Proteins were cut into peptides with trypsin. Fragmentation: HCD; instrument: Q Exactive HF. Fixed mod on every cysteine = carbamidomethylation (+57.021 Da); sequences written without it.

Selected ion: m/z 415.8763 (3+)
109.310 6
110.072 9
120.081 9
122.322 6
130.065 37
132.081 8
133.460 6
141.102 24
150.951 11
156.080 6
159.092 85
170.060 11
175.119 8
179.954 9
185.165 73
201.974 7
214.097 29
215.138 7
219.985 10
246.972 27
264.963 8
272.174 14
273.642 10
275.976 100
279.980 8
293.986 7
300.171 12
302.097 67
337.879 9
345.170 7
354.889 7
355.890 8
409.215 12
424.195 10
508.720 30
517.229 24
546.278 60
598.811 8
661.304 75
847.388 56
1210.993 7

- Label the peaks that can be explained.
  y1 175.119, y3 409.215, y4 546.278, y4^2 273.642, y5 661.304, y6 847.388, y6^2 424.195, y7^2 517.229, y7-17^2 508.720, a2 185.165, int LW-28 272.174, int LW 300.171, imm(H) 110.072, imm(F) 120.081, imm(W) 159.092

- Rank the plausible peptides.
  1. VLWWDHSFR: high, 99%

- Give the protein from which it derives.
  (thale cress) hypothetical protein (AT9943_LOCUS12726, A0A7G2ERH4), residues 148 to 156 (shared; other genes: 3).